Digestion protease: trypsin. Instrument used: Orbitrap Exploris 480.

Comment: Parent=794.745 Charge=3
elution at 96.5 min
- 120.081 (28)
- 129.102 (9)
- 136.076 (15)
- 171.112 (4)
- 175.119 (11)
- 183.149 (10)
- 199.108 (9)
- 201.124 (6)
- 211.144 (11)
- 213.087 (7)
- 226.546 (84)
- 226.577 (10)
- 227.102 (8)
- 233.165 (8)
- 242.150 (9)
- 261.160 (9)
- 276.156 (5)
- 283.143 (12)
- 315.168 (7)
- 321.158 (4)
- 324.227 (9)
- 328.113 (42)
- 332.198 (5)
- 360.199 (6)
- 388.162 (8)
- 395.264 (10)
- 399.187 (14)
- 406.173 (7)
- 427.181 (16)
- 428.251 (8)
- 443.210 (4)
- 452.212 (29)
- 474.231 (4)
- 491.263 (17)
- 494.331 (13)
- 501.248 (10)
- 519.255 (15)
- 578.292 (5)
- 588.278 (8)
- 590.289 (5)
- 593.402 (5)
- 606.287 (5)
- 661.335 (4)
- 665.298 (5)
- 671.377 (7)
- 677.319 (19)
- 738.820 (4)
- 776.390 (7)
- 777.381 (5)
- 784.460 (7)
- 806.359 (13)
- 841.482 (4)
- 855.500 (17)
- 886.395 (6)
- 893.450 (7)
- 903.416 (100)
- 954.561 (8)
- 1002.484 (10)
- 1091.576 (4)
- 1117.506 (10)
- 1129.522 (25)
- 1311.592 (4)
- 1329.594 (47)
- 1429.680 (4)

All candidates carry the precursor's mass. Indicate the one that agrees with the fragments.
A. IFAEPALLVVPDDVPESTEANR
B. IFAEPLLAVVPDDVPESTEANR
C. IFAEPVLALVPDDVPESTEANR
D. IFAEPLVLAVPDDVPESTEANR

B = IFAEPLLAVVPDDVPESTEANR.

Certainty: firm
Peak identities:
175.119,y1 +R
360.199,y3 +AN
590.289,y5 +TE
677.319,y6 +S
806.359,y7 +E
903.416,y8 +P
452.212,y8++
1002.484,y9 +V
1117.506,y10 +D
1329.594,y12 +PD
665.298,y12++
261.160,b2 +IF
332.198,b3 +A
671.377,b6 +EPL
784.460,b7 +L
855.500,b8 +A
954.561,b9 +V
886.395,y8-NH3
443.210,y8-H2O++
1311.592,y12-H2O
233.165,a2
171.112,internal-AV
183.149,internal-PL-CO
199.108,internal-EP-CO
211.144,internal-PL
213.087,internal-PD
227.102,internal-EP
324.227,internal-PLL
328.113,internal-PDD
395.264,internal-PLLA
427.181,internal-VPDD
494.331,internal-PLLAV
593.402,internal-PLLAVV
120.081,imm(F)